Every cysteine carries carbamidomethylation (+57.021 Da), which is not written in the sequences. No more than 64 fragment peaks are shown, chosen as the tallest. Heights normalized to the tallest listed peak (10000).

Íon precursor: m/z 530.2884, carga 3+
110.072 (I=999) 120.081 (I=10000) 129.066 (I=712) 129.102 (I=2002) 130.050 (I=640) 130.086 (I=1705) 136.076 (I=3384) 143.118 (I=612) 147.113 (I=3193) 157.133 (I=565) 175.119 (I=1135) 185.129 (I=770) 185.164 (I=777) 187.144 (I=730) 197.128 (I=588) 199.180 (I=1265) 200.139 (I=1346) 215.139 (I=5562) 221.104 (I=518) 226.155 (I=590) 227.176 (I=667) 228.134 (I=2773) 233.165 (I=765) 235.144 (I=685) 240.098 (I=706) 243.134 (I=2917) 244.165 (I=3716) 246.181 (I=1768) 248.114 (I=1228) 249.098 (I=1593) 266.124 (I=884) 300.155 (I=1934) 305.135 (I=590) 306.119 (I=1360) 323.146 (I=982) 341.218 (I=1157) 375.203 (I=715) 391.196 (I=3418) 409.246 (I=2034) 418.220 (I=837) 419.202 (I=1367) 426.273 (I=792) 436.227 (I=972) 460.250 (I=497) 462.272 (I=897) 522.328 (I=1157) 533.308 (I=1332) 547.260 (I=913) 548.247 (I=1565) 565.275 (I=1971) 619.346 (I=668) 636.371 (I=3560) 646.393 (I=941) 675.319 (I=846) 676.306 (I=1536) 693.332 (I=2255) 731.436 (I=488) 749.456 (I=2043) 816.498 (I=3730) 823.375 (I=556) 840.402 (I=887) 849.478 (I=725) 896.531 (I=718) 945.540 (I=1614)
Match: QHGIEQFINLYVK
Reliability: 0.99
Alternative assignments: none found
Formula: C74H113N19O20
Precursor mass error: +1.5 ppm
Share of listed intensity explained: 74%
Cleavages seen: 11 of 12
Measured neutral mass: 1587.843 Da
Residues whose order the peaks leave open: Q1-H2
Ions assigned:
120.08  imm F
215.14  internal IE-CO
636.37  y5
391.20  internal NLY
136.08  imm Y
147.11  y1
243.13  internal IE
228.13  internal IN
693.33  b6
749.46  y6
409.25  y3
129.10  y1-H2O
565.28  b5
300.16  internal GIE
246.18  y2
130.09  y1-NH3
249.10  b2-NH3
548.25  b5-NH3
676.31  b6-NH3
419.20  b4-NH3
306.12  b3-NH3
200.14  internal IN-CO
248.11  b2-H2O
341.22  internal INL
522.33  y4
110.07  imm H
323.15  b3
436.23  b4
547.26  b5-H2O
840.40  b7
266.12  b2
675.32  b6-H2O
418.22  b4-H2O
896.53  y7
375.20  internal FIN
619.35  y5-NH3
305.14  b3-H2O
823.38  b7-NH3

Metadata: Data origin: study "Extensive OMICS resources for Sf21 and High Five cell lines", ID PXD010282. Species listed for the study: Spodoptera frugiperda and Trichoplusia ni. Recorded for this sample: strain: Sf21; material: cells; extract: tryptic peptides, high pH reversed-phase prefractionated; method: MaxQuant Andromeda peak list, HCD FTMS. enzyme=trypsin. The software merged each recognised isotope cluster into one peak at charge 1.